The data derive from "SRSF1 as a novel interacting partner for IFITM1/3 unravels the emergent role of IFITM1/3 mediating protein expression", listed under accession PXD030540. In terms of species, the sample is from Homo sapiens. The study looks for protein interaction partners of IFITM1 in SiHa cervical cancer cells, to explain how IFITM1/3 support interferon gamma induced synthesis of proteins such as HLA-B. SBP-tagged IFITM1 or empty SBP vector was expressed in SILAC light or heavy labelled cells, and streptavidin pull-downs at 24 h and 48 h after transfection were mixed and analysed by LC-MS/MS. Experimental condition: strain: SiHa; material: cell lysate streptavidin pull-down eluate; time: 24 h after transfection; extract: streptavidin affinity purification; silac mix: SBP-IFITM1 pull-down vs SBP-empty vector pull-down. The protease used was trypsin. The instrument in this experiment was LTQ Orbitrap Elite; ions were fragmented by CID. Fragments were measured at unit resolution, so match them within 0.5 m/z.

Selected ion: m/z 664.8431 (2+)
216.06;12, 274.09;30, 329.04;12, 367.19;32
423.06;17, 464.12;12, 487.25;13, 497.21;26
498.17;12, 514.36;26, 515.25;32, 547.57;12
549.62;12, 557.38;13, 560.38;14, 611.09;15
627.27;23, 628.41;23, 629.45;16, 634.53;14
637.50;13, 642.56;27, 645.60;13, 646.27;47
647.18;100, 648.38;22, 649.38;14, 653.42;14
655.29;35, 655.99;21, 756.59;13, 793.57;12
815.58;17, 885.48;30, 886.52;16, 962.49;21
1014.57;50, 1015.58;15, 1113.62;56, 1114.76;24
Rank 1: SQVEEELFSVR(+6.02) (confident, 99%)
Modifications: a heavy SILAC label on R11; Molecular formula: C51[13C]6H91N15O21; Theoretical neutral mass: 1327.6715 Da; Precursor mass error: +0.1 ppm; Explained intensity: 36%; Bond coverage: 6 of 10; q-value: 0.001; Protein match: Plectin (PLEC, Q15149); Observed mass: 1327.672 Da; Order not fixed by the main ion series: S1-Q2, E6-L7, S9-R11
Peak assignments: y3 367.19 | y4 514.36 | y6 756.59 | y7 885.48 | y8 1014.57 | y9 1113.62 | y9 2+ 557.38 | b2 216.06 | b8 962.49 | prec-H2O 2+ 655.99 | y7 13C 886.52 | y8 13C 1015.58 | y9 13C 1114.76